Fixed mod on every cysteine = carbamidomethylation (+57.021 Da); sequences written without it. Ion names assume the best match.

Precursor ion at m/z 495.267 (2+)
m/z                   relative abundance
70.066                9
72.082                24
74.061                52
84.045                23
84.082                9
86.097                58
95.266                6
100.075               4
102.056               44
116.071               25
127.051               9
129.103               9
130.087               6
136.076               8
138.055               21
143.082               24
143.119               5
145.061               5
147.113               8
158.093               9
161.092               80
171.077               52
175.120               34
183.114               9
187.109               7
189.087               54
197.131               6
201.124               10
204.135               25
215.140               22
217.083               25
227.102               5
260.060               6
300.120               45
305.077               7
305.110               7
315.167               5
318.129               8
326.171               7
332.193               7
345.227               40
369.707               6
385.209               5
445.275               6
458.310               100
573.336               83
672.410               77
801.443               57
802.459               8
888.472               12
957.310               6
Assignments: 72.082 is imm. V, 74.061 is a1+, 84.045 is imm. E-H2O, 86.097 is imm. L/I, 102.056 is imm. E, 158.093 is y1-NH3+, 161.092 is a2+, 171.077 is b2-H2O+, 175.120 is y1+, 189.087 is b2+, 217.083 is internal-SE, 300.120 is b3-H2O+, 318.129 is b3+, 345.227 is y3+, 385.209 is internal-VDLG, 458.310 is y4+, 573.336 is y5+, 672.410 is y6+, 801.443 is y7+, 888.472 is y8+
Candidates:
- TSEVDLGIR	99%
Chemical formula: C41H72N12O16 | Explained intensity: 75% | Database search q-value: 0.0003 | Protein match: SGNH hydrolase-type esterase domain-containing protein (SMACR_08835, A0A8S8ZB01) | Protein positions: 179-187 | Measured neutral mass: 988.519 Da

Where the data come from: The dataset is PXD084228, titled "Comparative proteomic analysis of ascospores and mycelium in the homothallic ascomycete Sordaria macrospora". The biological material was derived from Sordaria macrospora. Mycelium (liquid SWG, 4 days) or ascospores (solid SWG, 9-12 days) ground in liquid nitrogen, lysed; 12% SDS-PAGE lanes cut into 6 slices, in-gel digestion, C18 STAGE tips; nanoLC C18 on Q Exactive HF, data-dependent top-10 HCD. Digestion was done with trypsin. For these measurements the instrument was Q Exactive HF and fragmentation was done by HCD.